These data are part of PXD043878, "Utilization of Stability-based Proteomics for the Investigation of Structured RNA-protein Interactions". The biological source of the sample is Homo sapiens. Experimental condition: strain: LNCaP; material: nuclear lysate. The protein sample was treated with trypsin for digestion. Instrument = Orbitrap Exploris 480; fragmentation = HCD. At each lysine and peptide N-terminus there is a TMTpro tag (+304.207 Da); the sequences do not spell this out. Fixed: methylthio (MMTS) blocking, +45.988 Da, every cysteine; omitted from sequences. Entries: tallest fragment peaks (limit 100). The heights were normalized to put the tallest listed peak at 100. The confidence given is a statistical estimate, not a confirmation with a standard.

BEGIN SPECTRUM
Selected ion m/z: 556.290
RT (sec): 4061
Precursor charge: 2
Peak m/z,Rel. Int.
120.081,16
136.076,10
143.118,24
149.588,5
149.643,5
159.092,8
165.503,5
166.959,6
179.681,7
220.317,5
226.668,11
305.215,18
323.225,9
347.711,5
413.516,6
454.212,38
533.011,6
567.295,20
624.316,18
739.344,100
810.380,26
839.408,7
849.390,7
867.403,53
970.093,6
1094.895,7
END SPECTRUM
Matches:
#1 CLGENIL	strong
Elemental formula: C41[13C]7H83N9[15N]2O14S2 | Explained intensity: 38% | Bond coverage: 4 of 6 | Protein match: Kinesin-like protein KIF13B (KIF13B, Q9NQT8) | Protein positions: 82-88 | Species: Homo sapiens | Precursor neutral mass: 1110.565 Da | Termini: one end was not made by the enzyme | Residues whose order the peaks leave open: E4-N5
Ion assignments: 454.212 -> b(1), 567.295 -> b(2), 624.316 -> b(3), 867.403 -> b(5), 849.390 -> b(5)-H2O, 839.408 -> a(5), 305.215 -> whole tag